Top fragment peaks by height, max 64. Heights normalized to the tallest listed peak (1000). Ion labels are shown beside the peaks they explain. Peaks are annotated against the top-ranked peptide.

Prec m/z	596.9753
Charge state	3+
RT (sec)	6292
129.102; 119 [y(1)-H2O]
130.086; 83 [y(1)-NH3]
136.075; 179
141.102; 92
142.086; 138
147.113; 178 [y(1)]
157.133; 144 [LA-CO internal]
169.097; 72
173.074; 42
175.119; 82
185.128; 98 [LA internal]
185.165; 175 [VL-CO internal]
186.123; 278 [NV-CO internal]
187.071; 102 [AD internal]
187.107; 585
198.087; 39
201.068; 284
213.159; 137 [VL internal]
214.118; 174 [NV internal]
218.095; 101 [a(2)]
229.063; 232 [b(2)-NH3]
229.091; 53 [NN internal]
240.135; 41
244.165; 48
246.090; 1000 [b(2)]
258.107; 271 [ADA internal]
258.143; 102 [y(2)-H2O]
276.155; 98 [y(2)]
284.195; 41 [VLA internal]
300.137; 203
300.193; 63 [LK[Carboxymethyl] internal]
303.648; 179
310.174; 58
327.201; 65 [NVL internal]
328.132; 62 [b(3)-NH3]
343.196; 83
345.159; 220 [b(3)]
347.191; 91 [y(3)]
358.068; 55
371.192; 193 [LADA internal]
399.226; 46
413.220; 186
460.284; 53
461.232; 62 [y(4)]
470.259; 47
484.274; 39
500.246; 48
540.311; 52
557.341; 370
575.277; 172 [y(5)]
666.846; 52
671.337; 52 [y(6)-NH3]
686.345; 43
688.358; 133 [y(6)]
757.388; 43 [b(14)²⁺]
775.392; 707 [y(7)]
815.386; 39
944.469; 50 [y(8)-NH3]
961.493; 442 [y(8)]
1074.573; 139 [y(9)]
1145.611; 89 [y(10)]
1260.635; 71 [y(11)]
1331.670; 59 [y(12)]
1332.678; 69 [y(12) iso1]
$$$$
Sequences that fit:
#1 MNVLADALK[Carboxymethyl]SINNAEK | more likely than not, 75%
#2 another sequence or form | less likely, 25%
Measured neutral mass: 1787.904 Da

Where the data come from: Species listed for the study: Caenorhabditis elegans and Homo sapiens. Peptides were generated by digestion with trypsin. Peptides were fragmented with HCD and the spectra were recorded on Q Exactive HF.